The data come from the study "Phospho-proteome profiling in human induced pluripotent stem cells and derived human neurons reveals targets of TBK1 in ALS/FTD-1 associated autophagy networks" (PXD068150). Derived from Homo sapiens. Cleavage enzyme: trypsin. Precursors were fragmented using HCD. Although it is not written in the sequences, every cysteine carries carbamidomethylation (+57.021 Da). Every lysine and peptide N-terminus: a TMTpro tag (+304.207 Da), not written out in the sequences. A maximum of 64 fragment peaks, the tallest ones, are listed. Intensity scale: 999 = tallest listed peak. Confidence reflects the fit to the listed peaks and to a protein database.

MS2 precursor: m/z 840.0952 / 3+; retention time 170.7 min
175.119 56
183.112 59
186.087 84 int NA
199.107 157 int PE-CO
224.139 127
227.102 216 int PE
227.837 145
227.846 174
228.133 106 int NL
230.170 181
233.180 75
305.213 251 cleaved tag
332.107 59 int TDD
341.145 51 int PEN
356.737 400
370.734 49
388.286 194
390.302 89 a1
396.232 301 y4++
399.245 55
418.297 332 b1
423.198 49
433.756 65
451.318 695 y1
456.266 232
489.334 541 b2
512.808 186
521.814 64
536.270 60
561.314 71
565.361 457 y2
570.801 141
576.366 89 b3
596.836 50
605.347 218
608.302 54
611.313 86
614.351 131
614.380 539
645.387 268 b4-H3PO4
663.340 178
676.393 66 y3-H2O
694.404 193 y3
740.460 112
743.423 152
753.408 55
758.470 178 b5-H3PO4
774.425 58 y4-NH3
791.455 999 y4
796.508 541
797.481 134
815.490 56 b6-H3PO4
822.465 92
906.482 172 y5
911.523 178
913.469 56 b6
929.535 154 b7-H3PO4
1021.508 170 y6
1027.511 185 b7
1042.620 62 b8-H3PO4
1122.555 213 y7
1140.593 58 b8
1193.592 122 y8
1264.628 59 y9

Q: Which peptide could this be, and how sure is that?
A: LASS[Phospho]LGNLNAATDDPENK
Certainty: almost certain, 98%